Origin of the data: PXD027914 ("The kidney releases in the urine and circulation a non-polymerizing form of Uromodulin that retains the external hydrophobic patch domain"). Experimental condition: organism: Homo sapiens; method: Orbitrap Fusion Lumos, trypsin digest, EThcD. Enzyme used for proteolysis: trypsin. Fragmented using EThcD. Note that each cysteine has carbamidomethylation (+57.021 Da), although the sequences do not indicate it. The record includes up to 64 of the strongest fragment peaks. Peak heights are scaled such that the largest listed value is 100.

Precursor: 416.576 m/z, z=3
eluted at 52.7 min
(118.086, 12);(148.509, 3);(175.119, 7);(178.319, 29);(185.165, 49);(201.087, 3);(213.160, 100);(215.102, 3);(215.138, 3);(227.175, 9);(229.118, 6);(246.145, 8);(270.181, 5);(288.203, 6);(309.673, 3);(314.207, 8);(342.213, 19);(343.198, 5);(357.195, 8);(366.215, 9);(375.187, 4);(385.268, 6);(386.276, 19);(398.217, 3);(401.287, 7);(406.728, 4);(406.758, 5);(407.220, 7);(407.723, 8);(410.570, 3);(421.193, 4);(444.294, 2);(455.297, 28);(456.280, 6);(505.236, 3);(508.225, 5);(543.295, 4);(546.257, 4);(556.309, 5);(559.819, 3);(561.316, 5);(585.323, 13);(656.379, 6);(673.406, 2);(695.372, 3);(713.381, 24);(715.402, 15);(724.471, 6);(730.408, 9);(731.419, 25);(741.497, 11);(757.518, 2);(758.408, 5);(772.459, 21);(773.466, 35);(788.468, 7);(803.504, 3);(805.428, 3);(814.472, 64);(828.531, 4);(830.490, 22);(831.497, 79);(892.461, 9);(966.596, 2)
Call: HEHSALLSLLK
Confidence: 90%
Modifications: none | Formula: C56H94N16O16 | Intensity explained: 6% | Bonds covered: 5 of 10 | Order not shown by the fragments: H1-H3, A5-L7
Peak assignments: 410.570 [precursor-H2O^3], 421.193 [c3], 444.294 [z4], 508.225 [c4], 559.819 [c10^2], 741.497 [z7], 757.518 [y7], 805.428 [c7], 828.531 [z8], 892.461 [c8], 966.596 [z9+H]